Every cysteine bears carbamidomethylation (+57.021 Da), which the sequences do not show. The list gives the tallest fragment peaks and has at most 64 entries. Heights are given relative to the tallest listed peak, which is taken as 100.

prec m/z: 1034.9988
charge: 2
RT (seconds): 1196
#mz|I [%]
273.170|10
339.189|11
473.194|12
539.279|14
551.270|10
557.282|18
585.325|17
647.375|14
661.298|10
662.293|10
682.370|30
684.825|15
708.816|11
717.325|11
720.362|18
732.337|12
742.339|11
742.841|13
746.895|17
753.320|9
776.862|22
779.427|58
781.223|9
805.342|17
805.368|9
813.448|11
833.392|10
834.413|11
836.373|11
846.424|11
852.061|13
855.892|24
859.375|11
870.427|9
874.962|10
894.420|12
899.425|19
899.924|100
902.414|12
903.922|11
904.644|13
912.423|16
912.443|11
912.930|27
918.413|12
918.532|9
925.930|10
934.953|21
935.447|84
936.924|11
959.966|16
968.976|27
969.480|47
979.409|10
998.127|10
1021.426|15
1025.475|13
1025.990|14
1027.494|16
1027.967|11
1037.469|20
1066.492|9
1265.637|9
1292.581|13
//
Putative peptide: TVAPSTCSKPTCPPPELLGG, almost certain
Modifications: only the fixed ones
Formula: C88H145N23O30S2
Monoisotopic mass: 2067.9969 Da
Mass error: -6.7 ppm
Explained intensity: 36%
Backbone bonds with an ion: 11 of 19
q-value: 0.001
Stretches of unproven order: T1-V2, P4-T6, K9-C12, P15-E16
Explained peaks: b6-H2O at 539.279, b6 at 557.282, y6 at 585.325, internal-PPPELL at 647.375, internal-PSTCSK at 661.298, y7 at 682.370, b7 at 717.325, b14++ at 742.841, y8 at 779.427, b16++ at 855.892, y17++ at 899.425, b17-NH3++ at 903.922, b17++ at 912.443, y18-H2O++ at 925.930, y18++ at 934.953, b18-H2O++ at 959.966, b18++ at 968.976, b18++ isotope at 969.480, precursor-H2O++ at 1025.990, y12 at 1265.637

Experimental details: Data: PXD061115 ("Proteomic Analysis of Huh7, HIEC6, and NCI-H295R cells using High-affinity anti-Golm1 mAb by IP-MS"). Organism: Homo sapiens. The sample: strain: HIEC-6; treatment: control IgG pull-down; extract: immunoprecipitation. Digest: trypsin. The instrument was Bruker Daltonics timsTOF series.